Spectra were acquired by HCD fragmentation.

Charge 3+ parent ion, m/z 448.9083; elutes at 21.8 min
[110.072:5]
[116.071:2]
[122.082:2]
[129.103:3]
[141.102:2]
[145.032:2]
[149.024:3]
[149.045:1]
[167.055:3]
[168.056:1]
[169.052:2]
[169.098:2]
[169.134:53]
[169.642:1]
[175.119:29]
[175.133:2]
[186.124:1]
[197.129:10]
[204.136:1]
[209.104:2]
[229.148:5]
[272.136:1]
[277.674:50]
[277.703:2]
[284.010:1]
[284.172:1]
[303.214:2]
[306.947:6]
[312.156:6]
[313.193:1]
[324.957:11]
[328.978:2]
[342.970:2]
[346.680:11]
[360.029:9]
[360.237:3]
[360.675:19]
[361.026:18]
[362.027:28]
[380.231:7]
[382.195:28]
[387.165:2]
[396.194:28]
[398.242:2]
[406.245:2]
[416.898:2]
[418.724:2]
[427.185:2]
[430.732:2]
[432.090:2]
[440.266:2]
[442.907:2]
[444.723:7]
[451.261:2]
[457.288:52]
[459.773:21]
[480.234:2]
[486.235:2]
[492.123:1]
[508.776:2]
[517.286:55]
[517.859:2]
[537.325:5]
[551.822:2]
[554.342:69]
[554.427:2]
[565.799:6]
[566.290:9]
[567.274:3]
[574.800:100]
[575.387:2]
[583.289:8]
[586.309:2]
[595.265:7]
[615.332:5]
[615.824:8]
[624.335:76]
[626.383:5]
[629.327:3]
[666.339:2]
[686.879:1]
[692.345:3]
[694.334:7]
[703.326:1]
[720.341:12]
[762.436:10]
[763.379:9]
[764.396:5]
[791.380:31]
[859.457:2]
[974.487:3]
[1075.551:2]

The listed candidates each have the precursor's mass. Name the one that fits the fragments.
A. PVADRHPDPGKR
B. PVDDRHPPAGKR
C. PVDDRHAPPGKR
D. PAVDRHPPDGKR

Option C: PVDDRHAPPGKR.

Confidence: 99%
Ion assignments:
imm H 110.072
internal AP-CO 141.102
internal AP 169.098
a2 169.134
y1 175.119
internal GK 186.124
b2 197.129
internal HA 209.104
y4++ 229.148
internal DR 272.136
y5++ 277.674
y2 303.214
b3 312.156
y6++ 313.193
y3 360.237
b6++ 360.675
internal PPGK 380.231
internal DDR 387.165
b7++ 396.194
b4 427.185
y4-NH3 440.266
precursor-H2O+++ 442.907
b8++ 444.723
y8-NH3++ 451.261
y4 457.288
y8++ 459.773
internal DRHA 480.234
internal VDDR 486.235
y9-NH3++ 508.776
y9++ 517.286
y5 554.342
y10-H2O++ 565.799
y10-NH3++ 566.290
y10++ 574.800
b5 583.289
y11-H2O++ 615.332
y11-NH3++ 615.824
y11++ 624.335
a6 692.345
b6 720.341
y7 762.436
b7 791.380